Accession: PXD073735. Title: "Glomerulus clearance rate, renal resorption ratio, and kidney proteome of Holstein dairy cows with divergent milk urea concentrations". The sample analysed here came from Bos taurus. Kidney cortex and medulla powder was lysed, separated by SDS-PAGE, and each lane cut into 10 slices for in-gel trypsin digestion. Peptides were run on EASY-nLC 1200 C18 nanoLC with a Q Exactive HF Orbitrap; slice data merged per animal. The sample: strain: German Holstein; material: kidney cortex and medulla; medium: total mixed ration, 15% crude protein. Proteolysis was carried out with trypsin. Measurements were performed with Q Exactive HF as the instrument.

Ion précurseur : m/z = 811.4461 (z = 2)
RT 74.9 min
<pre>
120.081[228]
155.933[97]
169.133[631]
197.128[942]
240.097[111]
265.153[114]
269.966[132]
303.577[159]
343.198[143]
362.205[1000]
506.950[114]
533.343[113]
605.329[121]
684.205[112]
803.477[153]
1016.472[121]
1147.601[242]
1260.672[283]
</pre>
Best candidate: VKDVYVVTDQIPVF (good, 90%)
Molecular formula: C77H120N16O22
Calculated monoisotopic mass: 1620.8763 Da
Mass error: +0.8 ppm
Intensity explained: 80%
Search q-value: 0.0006
Protein: Transmembrane glycoprotein NMB (GPNMB, A0AAA9T0T2)
Protein positions: 248-261
Organism: Bos taurus
Precursor neutral mass: 1620.878 Da
Cleavage: one end was not made by the enzyme
Residues whose order the peaks leave open: V1-D3, V4-Y5, T8-Q10, V13-F14
Fragment assignments: {"120.081": "imm(F)", "169.133": "int PV-28", "197.128": "int PV", "265.153": "y2", "343.198": "b3", "362.205": "y3", "605.329": "b5", "803.477": "b7", "1147.601": "b10", "1260.672": "b11"}